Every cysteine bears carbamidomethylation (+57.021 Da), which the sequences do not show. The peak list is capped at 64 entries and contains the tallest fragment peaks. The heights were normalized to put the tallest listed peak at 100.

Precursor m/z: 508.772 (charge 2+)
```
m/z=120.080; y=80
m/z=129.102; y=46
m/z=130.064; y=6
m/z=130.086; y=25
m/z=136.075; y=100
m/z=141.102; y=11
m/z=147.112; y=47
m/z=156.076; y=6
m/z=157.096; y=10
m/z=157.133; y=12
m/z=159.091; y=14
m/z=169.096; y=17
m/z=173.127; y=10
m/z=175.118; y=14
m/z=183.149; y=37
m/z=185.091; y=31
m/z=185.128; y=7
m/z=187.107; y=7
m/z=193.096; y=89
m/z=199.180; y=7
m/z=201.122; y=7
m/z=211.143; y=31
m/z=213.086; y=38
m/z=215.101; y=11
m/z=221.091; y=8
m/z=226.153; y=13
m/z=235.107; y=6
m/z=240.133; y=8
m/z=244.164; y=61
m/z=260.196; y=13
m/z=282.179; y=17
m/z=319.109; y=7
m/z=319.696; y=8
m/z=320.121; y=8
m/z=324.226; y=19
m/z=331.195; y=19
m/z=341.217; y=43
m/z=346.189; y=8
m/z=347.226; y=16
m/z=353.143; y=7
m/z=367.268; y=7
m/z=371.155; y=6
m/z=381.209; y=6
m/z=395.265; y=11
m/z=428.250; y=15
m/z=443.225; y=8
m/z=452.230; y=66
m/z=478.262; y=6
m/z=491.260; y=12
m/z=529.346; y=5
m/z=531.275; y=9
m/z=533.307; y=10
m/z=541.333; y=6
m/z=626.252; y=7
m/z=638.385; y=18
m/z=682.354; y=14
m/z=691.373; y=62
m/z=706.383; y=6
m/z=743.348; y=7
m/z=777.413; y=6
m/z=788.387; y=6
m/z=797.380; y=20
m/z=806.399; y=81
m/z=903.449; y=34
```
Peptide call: LPDGTWSLK (confidence 0.99)
Modified residues: none
Chemical formula: C47H73N11O14
Theoretical neutral mass: 1015.5338 Da
Explained intensity: 38%
Protein's organism: Mus musculus
Measured neutral mass: 1015.529 Da
Peak annotations:
  147.112 y1
  260.196 y2
  347.226 y3
  533.307 y4
  691.373 y6
  346.189 y6++
  806.399 y7
  903.449 y8
  452.230 y8++
  211.143 b2
  129.102 y1-H2O
  130.086 y1-NH3
  788.387 y7-H2O
  443.225 y8-H2O++
  183.149 a2
  371.155 int. PDGT
  159.091 imm. W
Probable co-eluting peptide: GYDGFFSPK (2+, m/z 509.23): b2 221.091, y2 244.164, y3 331.195, y4 478.262, y6 682.354, y7 797.380

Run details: Sample organism: Mus musculus. Sample details: material: male germ cells; fraction: fraction 3. The sample was digested using trypsin. These are HCD spectra acquired on Q Exactive HF.